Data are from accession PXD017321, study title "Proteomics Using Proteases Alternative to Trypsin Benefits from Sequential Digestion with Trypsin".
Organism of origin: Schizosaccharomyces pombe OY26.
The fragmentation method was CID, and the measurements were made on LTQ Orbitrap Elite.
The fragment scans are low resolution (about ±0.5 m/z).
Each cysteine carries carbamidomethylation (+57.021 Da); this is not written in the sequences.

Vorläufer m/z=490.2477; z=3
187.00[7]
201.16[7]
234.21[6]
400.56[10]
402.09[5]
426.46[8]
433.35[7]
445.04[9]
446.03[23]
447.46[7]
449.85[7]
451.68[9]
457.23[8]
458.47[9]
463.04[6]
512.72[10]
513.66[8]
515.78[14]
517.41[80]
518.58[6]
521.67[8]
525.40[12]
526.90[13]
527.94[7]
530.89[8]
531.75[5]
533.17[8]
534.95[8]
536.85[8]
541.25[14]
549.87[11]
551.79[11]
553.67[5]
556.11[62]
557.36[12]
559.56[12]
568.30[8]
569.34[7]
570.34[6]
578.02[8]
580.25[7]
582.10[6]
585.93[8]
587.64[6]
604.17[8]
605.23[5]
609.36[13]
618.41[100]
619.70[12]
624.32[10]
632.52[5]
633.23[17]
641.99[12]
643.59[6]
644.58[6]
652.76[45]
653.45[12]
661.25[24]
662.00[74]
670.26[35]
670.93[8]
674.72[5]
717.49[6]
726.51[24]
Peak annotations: {"187.00": "b2", "234.21": "y2", "400.56": "b7^2 or y7^2", "525.40": "b9^2", "557.36": "b5 or y5", "618.41": "b11^2", "641.99": "y11^2", "652.76": "b12-H2O^2", "662.00": "b12^2", "670.26": "y6 or b6"}
Top hit: DAQ[Deamidated]KLLELHGESQ
Conf.: speculative, 30%
Measured neutral mass: 1467.721 Da